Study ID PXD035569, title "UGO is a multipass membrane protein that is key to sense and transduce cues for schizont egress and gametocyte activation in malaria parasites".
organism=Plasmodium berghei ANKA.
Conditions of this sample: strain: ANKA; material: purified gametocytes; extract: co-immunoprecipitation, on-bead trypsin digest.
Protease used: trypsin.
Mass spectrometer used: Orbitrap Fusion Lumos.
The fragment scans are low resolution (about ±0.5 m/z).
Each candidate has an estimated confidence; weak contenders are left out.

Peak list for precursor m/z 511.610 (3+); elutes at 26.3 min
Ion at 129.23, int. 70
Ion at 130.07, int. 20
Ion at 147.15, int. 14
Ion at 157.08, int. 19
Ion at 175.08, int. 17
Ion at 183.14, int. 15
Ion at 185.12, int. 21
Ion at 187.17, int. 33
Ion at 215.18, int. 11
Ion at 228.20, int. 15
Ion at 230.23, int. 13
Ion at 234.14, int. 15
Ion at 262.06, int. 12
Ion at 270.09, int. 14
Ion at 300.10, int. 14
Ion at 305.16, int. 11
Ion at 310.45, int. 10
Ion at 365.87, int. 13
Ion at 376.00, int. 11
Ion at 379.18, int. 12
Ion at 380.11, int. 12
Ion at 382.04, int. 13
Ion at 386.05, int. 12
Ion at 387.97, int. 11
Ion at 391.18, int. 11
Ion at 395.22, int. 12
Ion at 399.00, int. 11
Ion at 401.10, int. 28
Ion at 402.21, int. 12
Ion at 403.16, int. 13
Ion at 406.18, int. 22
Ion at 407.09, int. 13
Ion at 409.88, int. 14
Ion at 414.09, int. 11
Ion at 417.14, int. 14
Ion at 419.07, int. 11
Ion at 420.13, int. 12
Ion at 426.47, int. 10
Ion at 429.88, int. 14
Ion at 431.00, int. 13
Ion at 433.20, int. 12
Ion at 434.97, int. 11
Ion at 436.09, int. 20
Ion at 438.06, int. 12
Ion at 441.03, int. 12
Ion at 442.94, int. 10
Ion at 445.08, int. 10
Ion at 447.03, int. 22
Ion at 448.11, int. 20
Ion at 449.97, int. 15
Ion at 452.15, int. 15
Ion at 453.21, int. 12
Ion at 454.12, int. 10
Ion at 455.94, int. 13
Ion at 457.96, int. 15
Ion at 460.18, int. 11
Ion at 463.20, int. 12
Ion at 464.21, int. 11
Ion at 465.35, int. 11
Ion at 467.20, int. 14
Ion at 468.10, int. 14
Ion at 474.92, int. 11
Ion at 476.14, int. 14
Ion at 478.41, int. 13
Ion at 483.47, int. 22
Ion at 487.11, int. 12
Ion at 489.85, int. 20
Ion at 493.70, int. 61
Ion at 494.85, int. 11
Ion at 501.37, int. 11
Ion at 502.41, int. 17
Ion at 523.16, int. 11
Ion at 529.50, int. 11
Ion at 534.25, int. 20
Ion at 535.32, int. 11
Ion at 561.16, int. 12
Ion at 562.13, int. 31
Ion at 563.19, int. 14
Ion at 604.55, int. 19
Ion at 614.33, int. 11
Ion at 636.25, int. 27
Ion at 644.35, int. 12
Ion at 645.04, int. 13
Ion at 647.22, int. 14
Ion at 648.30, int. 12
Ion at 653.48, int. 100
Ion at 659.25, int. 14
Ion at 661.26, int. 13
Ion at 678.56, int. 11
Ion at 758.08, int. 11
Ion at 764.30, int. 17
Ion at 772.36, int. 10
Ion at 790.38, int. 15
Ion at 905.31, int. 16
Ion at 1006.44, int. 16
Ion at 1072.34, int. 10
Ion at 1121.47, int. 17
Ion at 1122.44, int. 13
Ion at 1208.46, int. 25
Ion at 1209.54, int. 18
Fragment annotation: y1 = 147.15, y2 = 234.14, y3 = 305.16, y4 = 406.18, y5 = 534.25, y9 = 1006.44, y10 = 1121.47, y10^2 = 561.16, y11 = 1208.46, y12^2 = 653.48, b7^2 = 379.18, y10+i = 1122.44, y11+i = 1209.54
Call: VKPSDTEEIKTASK (99%)
Chemical formula: C65H113N17O25
Calculated mass: 1531.8094 Da
Matched intensity: 18%
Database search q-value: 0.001
Organism: Plasmodium berghei
Measured neutral mass: 1531.808 Da